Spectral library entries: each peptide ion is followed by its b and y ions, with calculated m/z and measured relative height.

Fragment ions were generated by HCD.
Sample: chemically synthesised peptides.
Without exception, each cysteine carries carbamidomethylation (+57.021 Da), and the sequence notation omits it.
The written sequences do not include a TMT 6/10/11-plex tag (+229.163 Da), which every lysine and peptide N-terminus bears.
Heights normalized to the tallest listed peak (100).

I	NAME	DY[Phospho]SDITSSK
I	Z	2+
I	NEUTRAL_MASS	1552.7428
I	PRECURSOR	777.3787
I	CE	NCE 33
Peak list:
[345.197]=31 b1, [376.276]=38 y1, [463.308]=21 y2, [550.340]=29 y3
[588.227]=16 b2, [651.387]=39 y4, [675.259]=13 b3, [764.472]=76 y5
[790.286]=100 b4, [879.498]=10 y6, [903.370]=29 b5, [966.531]=9 y7
[1004.418]=9 b6, [1209.560]=13 y8
$$$$

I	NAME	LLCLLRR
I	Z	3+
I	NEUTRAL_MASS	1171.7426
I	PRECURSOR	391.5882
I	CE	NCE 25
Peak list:
[175.119]=100 y1, [222.656]=9 y3++, [279.198]=14 y4++, [331.220]=14 y2
[343.254]=59 b1, [359.213]=7 y5++, [415.755]=24 y6++, [444.304]=18 y3
[456.338]=89 b2, [499.823]=87 b6++, [557.388]=15 y4, [616.369]=79 b3
[717.419]=5 y5, [729.453]=30 b4, [842.537]=11 b5
$$$$

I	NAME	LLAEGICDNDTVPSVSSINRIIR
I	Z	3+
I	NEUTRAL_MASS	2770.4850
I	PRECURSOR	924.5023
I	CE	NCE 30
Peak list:
[175.119]=27 y1, [288.203]=2 y2, [336.219]=1 y5++, [343.254]=25 b1
[401.287]=2 y3, [436.277]=3 y7++, [456.338]=21 b2, [479.793]=3 y8++
[527.375]=15 b3, [529.327]=3 y9++, [557.388]=1 y4, [621.370]=41 y11++
[656.418]=23 b4, [670.904]=8 y12++, [713.440]=13 b5, [721.428]=100 y13++
[778.941]=4 y14++, [826.524]=31 b6, [835.963]=80 y15++, [893.476]=6 y16++
[958.579]=5 y8, [973.492]=8 y17++, [986.554]=10 b7, [1030.034]=3 y18++
[1058.544]=32 y19++, [1101.581]=38 b8, [1123.066]=13 y20++, [1158.584]=29 y21++
[1186.110]=4 b20++, [1215.126]=31 y22++, [1215.624]=37 b9, [1241.732]=25 y11
[1299.194]=24 b22++, [1330.651]=35 b10, [1431.699]=8 b11, [1441.849]=3 y13
[1530.767]=13 b12
$$$$

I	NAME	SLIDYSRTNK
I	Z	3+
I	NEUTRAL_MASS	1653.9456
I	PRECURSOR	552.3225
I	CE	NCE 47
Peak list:
[317.202]=75 b1, [376.276]=37 y1, [417.753]=2 y5++, [430.286]=84 b2
[490.319]=33 y2, [499.285]=22 y6++, [532.801]=2 b7++, [543.370]=28 b3
[591.366]=34 y3, [658.397]=100 b4, [821.461]=8 b5, [908.493]=5 b6
[1112.590]=2 y7
$$$$

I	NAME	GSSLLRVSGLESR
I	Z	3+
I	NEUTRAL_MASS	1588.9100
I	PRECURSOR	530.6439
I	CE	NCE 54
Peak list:
[175.119]=58 y1, [262.151]=58 y2, [287.192]=18 b1, [374.224]=44 b2
[391.194]=2 y3, [422.266]=5 b6++, [461.256]=100 b3, [504.278]=3 y4
[515.316]=2 b8++, [543.827]=1 b9++, [561.299]=7 y5, [574.340]=48 b4
[648.331]=12 y6, [687.424]=11 b5, [747.400]=7 y7
$$$$

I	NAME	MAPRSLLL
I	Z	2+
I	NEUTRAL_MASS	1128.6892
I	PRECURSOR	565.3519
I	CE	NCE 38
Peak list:
[132.102]=18 y1, [245.186]=42 y2, [343.204]=79 b4++, [361.211]=51 b1
[386.720]=40 b5++, [432.248]=94 b2, [443.263]=61 b6++, [499.805]=100 b7++
[601.403]=7 y5, [698.456]=36 y6, [769.493]=55 y7, [885.518]=7 b6
$$$$

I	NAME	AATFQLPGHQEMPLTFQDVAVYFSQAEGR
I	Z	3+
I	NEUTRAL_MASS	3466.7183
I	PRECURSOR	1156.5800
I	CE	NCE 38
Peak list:
[175.119]=7 y1, [232.140]=15 y2, [301.207]=11 b1, [361.183]=3 y3
[372.244]=12 b2, [432.220]=6 y4, [473.292]=17 b3, [560.279]=5 y5
[576.822]=35 b9++, [620.361]=22 b4, [640.851]=46 b10++, [647.311]=11 y6
[705.372]=93 b11++, [748.419]=100 b5, [770.893]=32 b12++, [794.379]=13 y7
[819.419]=6 b13++, [861.503]=99 b6, [875.961]=4 b14++, [926.485]=2 b15++
[957.442]=23 y8, [1015.577]=21 b8, [1056.511]=12 y9, [1121.562]=4 b18++
[1127.548]=18 y10, [1152.636]=6 b9, [1226.616]=18 y11, [1280.695]=2 b10
[1341.643]=10 y12, [1409.737]=4 b11, [1469.702]=5 y13, [1540.778]=3 b12
[1616.770]=5 y14, [1717.818]=4 y15, [1927.955]=6 y17
$$$$

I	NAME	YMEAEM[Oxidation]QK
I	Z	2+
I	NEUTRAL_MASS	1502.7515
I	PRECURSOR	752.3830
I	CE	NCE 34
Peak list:
[376.276]=67 y1, [393.234]=100 b1, [524.274]=33 b2, [653.317]=67 b3
[724.354]=33 b4, [853.396]=33 b5
$$$$

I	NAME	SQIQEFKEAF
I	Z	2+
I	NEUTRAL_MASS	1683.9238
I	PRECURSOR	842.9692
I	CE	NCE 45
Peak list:
[166.086]=2 y1, [317.202]=72 b1, [445.261]=100 b2, [558.345]=34 b3
[660.390]=2 b7++, [686.403]=32 b4, [723.424]=10 y4, [724.911]=1 b8++
[815.446]=26 b5, [870.492]=6 y5, [962.514]=9 b6, [999.535]=3 y6
[1127.593]=2 y7
$$$$

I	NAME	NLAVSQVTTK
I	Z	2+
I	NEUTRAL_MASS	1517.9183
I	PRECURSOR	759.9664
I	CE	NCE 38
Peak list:
[344.213]=75 b1, [376.276]=92 y1, [457.297]=58 b2, [477.323]=33 y2
[528.334]=100 b3, [578.371]=49 y3, [627.403]=53 b4, [677.440]=27 y4
[714.435]=22 b5, [805.498]=12 y5, [842.493]=26 b6, [892.530]=51 y6
[941.562]=18 b7, [991.599]=18 y7, [1042.609]=8 b8, [1062.636]=21 y8
[1175.720]=8 y9
$$$$